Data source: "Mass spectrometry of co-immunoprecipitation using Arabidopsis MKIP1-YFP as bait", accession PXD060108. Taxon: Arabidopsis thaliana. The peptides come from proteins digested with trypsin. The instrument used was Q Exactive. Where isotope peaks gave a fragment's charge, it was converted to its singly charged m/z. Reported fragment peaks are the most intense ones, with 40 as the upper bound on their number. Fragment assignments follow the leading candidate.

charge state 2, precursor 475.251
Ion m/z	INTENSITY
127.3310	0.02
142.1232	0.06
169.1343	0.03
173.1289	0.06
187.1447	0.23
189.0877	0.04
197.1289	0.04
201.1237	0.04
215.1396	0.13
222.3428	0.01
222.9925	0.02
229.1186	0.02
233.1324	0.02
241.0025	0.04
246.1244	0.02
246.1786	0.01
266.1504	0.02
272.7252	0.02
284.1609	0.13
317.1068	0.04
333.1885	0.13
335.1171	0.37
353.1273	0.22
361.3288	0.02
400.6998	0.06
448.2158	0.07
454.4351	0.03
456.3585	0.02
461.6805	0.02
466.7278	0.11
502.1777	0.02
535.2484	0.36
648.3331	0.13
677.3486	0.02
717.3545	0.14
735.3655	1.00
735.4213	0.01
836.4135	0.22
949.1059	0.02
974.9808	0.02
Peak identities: 333.1885 y3; 448.2158 y4; 535.2484 y5; 648.3331 y6; 735.3655 y7; 836.4135 y8; 215.1396 b2; 717.3545 y7-H2O; 197.1289 b2-H2O; 284.1609 b3-H2O; 187.1447 a2; 173.1289 SL-CO internal; 189.0877 TS internal; 201.1237 SL internal
Putative peptide: LTSLSDASR [99%]
Modified residues: none
Elemental formula: C38H68N12O16
Backbone bonds with an ion: 6 of 8
Residues whose order the peaks leave open: A7-R9